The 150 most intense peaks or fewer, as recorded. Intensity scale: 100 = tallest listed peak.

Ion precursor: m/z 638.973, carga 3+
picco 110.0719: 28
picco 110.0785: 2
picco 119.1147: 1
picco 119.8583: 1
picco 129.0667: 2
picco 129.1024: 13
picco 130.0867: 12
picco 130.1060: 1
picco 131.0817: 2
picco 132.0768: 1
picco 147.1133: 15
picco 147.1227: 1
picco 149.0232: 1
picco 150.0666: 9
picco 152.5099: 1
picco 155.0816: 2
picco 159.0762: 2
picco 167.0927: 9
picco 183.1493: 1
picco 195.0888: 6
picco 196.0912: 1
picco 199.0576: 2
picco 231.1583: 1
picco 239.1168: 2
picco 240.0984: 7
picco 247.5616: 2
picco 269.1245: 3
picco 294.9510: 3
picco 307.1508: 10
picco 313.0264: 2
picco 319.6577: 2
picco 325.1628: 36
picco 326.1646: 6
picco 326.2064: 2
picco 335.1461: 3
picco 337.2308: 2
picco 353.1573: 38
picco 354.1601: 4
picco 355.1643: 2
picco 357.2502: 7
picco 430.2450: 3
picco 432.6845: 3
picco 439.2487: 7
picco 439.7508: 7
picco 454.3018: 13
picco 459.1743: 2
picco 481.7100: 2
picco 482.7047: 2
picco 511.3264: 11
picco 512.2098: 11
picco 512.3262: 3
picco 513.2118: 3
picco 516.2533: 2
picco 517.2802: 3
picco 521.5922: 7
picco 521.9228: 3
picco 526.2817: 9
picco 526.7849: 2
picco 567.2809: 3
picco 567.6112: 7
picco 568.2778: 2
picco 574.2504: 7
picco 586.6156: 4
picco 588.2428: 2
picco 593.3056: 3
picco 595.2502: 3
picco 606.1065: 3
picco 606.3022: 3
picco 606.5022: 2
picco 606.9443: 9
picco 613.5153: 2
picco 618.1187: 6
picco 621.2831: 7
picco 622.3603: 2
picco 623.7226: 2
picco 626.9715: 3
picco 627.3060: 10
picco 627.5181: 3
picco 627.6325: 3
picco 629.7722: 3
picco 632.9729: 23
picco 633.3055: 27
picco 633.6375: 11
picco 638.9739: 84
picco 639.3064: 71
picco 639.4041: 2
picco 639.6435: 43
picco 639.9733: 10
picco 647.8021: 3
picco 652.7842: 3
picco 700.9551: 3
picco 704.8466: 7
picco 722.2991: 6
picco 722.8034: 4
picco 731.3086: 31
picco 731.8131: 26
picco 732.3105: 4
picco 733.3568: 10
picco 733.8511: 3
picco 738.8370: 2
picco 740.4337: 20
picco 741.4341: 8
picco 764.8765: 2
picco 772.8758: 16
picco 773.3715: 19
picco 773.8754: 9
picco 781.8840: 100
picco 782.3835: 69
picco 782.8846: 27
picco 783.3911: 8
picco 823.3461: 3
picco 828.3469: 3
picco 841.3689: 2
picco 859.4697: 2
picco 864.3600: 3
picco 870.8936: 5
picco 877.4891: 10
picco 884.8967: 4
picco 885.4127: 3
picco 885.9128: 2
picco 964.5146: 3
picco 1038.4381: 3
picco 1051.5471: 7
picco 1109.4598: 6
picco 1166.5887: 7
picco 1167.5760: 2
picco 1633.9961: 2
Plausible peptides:
* GTGHPGNQDSSHTQGPPLK 0.99
Elemental formula: C79H123N27O29
Theoretical neutral mass: 1913.8980 Da
Bonds covered: 15 of 18
Protein: Cyclin-dependent kinase 8 (CDK8, P49336)
Precursor neutral mass: 1913.897 Da
Fragment matches: y15^2 781.8840 | precursor^3 638.9739 | precursor^3 isotope 639.3064 | y15^2 isotope 782.3835 | precursor^3 2nd isotope 639.6435 | b4 353.1573 | a4 325.1628 | b15^2 731.3086 | Imm-H 110.0719 | precursor-18^3 isotope 633.3055 | y15^2 2nd isotope 782.8846 | b15^2 isotope 731.8131 | precursor-18^3 632.9729 | y7 740.4337 | y15-17^2 773.3715 | y15-18^2 772.8758 | y1 147.1133 | y4 454.3018 | y1-18 129.1024 | y1-17 130.0867 | y5 511.3264 | precursor-18^3 2nd isotope 633.6375 | internal-PGNQD 512.2098 | y14^2 733.3568 | y8 877.4891 | precursor^3 3rd isotope 639.9733 | internal-GH-28 167.0927 | y15-17^2 isotope 773.8754 | y10^2 526.2817 | y15^2 3rd isotope 783.3911 | y7 isotope 741.4341 | y3 357.2502 | y11 1166.5887 | y10 1051.5471 | y8^2 439.2487 | y13^2 704.8466 | y8^2 isotope 439.7508 | b7 621.2831 | b15-18^2 722.2991 | a4 isotope 326.1646 | internal-GH 195.0888 | b18^2 884.8967 | b4 isotope 354.1601 | b15-18^2 isotope 722.8034 | b15^2 2nd isotope 732.3105 | y16^3 567.2809 | y10-18^2 517.2802 | y8-18^2 430.2450 | b11 1038.4381 | y5 isotope 512.3262 | b9 864.3600 | y9 964.5146 | internal-PGNQD isotope 513.2118 | b4-18 335.1461 | b13-18^2 629.7722 | internal-PGN 269.1245 | b9^2 432.6845 | y6-17 622.3603 | y10^2 isotope 526.7849 | b12^2 588.2428 | internal-PG 155.0816 | y8-18 859.4697 | a2 131.0817 | b4 2nd isotope 355.1643 | b2 159.0762 | internal-GH isotope 196.0912 | y1-18 isotope 130.1060

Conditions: The sample was taken from Homo sapiens. Which fragmentation method? HCD.